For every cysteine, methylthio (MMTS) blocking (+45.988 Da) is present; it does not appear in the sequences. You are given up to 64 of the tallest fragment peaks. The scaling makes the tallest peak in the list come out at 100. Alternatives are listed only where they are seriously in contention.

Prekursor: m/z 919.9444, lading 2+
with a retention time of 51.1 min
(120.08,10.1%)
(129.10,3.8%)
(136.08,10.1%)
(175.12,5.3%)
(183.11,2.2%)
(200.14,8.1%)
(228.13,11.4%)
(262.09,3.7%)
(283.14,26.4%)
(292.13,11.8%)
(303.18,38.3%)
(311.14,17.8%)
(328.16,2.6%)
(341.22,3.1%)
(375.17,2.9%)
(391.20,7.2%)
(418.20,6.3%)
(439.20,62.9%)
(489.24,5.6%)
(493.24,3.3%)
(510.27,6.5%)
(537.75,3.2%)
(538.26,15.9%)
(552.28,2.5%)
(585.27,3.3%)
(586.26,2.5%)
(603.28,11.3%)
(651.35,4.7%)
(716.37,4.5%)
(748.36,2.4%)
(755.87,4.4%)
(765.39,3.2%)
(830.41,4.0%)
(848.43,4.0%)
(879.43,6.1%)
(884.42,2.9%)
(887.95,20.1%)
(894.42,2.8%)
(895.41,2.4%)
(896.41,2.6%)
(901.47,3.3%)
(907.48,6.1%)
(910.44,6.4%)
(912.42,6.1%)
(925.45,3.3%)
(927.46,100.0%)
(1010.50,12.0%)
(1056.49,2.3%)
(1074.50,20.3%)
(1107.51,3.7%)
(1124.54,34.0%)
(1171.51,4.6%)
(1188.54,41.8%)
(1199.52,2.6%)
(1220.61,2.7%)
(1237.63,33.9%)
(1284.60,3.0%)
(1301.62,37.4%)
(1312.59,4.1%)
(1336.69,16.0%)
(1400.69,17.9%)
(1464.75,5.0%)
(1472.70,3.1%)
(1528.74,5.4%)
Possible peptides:
* FYQVLNM[+15.9949]PNLNADQR - 99%
Modified residues: oxidation on M7; Molecular formula: C80H123N23O25S; Theoretical neutral mass: 1837.8781 Da; Matched intensity: 93%; Backbone bonds with an ion: 13 of 14; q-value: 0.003; Cleavage: one end was not made by the enzyme
Fragment matches:
(120.08,10.1%) (immonium F)
(129.10,3.8%) (?)
(136.08,10.1%) (immonium Y)
(175.12,5.3%) (y1)
(183.11,2.2%) (?)
(200.14,8.1%) (internal QV-CO)
(228.13,11.4%) (internal QV)
(262.09,3.7%) (internal NM[+15.9949])
(283.14,26.4%) (a2)
(292.13,11.8%) (internal YQ)
(303.18,38.3%) (y2)
(311.14,17.8%) (b2)
(328.16,2.6%) (?)
(341.22,3.1%) (internal QVL)
(375.17,2.9%) (internal LNM[+15.9949])
(391.20,7.2%) (internal YQV)
(418.20,6.3%) (y3)
(439.20,62.9%) (b3)
(489.24,5.6%) (y4)
(493.24,3.3%) (?)
(510.27,6.5%) (a4)
(537.75,3.2%) (y9(2+))
(538.26,15.9%) (b4)
(552.28,2.5%) (?)
(585.27,3.3%) (y5-H2O)
(586.26,2.5%) (y5-NH3)
(603.28,11.3%) (y5)
(651.35,4.7%) (b5)
(716.37,4.5%) (y6)
(748.36,2.4%) (b6-NH3)
(755.87,4.4%) (y13-H2O(2+))
(765.39,3.2%) (b6)
(830.41,4.0%) (y7)
(848.43,4.0%) (b7-CH4SO)
(879.43,6.1%) (?)
(884.42,2.9%) (?)
(887.95,20.1%) (prec-CH4SO(2+))
(894.42,2.8%) (b7-H2O)
(895.41,2.4%) (b7-NH3)
(896.41,2.6%) (b7-NH3+i)
(901.47,3.3%) (?)
(907.48,6.1%) (?)
(910.44,6.4%) (y8-NH3)
(912.42,6.1%) (b7)
(925.45,3.3%) (?)
(927.46,100.0%) (y8)
(1010.50,12.0%) (y9-CH4SO)
(1056.49,2.3%) (y9-H2O)
(1074.50,20.3%) (y9)
(1107.51,3.7%) (?)
(1124.54,34.0%) (y10-CH4SO)
(1171.51,4.6%) (y10-NH3)
(1188.54,41.8%) (y10)
(1199.52,2.6%) (?)
(1220.61,2.7%) (?)
(1237.63,33.9%) (y11-CH4SO)
(1284.60,3.0%) (y11-NH3)
(1301.62,37.4%) (y11)
(1312.59,4.1%) (?)
(1336.69,16.0%) (y12-CH4SO)
(1400.69,17.9%) (y12)
(1464.75,5.0%) (y13-CH4SO)
(1472.70,3.1%) (?)
(1528.74,5.4%) (y13)

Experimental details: The enzyme used for digestion was trypsin. Frag. method: HCD.